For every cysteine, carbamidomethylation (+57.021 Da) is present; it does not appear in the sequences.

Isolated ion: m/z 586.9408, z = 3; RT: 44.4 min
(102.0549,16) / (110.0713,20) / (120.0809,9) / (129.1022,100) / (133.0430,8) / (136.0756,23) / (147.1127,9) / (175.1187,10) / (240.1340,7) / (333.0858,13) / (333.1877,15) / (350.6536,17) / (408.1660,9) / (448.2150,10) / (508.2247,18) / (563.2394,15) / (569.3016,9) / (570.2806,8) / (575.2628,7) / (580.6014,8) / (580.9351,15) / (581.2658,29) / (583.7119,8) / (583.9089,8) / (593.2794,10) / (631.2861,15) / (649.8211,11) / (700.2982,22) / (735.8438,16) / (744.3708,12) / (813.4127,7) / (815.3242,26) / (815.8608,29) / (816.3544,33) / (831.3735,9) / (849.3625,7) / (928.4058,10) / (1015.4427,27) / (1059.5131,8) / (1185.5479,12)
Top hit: KCGDIGISIDHDDGTR [0.99]
Modified residues: only the fixed ones; Formula: C70H115N23O28S; Monoisotopic mass: 1757.8003 Da; Precursor error: +0.2 ppm; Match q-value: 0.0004
Ions assigned: immonium H 110.0713, immonium C(cam) 133.0430, y1 175.1187, internal-CGD 333.0858, y3 333.1877, y6^2 350.6536, y7^2 408.1660, y4 448.2150, y9^2 508.2247, y5 563.2394, parent-H2O^3 580.9351, parent-NH3^3 581.2658, y11^2 593.2794, b6 631.2861, y12^2 649.8211, y6 700.2982, y14^2 735.8438, b7 744.3708, y7 815.3242, y15^2 815.8608, y8 928.4058, y9 1015.4427, b10 1059.5131, y11 1185.5479

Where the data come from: Sample conditions: material: tempeh; extract: SDS lysate, S-Trap tryptic peptides. Proteins were subjected to digestion with trypsin. Instrument used: Orbitrap Exploris 480. Fragmentation used: HCD.